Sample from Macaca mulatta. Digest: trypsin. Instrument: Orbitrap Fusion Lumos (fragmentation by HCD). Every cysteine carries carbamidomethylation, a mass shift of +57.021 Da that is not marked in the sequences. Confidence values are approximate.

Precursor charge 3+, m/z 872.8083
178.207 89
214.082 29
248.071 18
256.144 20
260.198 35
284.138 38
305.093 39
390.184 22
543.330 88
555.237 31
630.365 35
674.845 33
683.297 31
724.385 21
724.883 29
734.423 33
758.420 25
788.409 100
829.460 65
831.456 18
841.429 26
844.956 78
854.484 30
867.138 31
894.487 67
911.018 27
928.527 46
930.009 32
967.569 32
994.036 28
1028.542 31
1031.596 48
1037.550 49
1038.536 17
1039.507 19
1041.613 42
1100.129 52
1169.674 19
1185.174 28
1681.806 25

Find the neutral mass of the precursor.
2615.403 Da, obtained as 3 × (m/z − 1.00728).

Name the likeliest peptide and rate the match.
SCGLHQLLRGPEVQLVAQSPWLK
Chance of being right: 99%

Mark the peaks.
| m/z | ion |
|---|---|
| 260.198 | y2 |
| 543.330 | y4 |
| 630.365 | y5 |
| 758.420 | y6 |
| 829.460 | y7 |
| 928.527 | y8 |
| 1041.613 | y9 |
| 1169.674 | y10 |
| 854.484 | y15++ |
| 911.018 | y16++ |
| 967.569 | y17++ |
| 1031.596 | y18++ |
| 1100.129 | y19++ |
| 1185.174 | y21++ |
| 248.071 | b2 |
| 305.093 | b3 |
| 555.237 | b5 |
| 683.297 | b6 |
| 674.845 | b12++ |
| 724.385 | b13++ |
| 788.409 | b14++ |
| 844.956 | b15++ |
| 894.487 | b16++ |
| 930.009 | b17++ |
| 994.036 | b18++ |
| 1037.550 | b19++ |
| 390.184 | b7-NH3++ |
| 1028.542 | b19-H2O++ |
| 867.138 | parent-NH3+++ |
| 256.144 | internal PW-CO |
| 284.138 | internal PW |
| 724.883 | b13++ isotope |

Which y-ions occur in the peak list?
y2, y4, y5, y6, y7, y8, y9, y10, y15, y16, y17, y18, y19 and y21.

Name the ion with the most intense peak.
That's b14++ at m/z 788.409, in other words the first 14 residues (SCGLHQLLRGPEVQ), charge 2+.

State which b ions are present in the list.
b2, b3, b5, b6, b12, b13, b14, b15, b16, b17, b18 and b19.

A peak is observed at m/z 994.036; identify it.
The signal at m/z 994.036 is annotated b18++: the first 18 residues (SCGLHQLLRGPEVQLVAQ), charge 2+.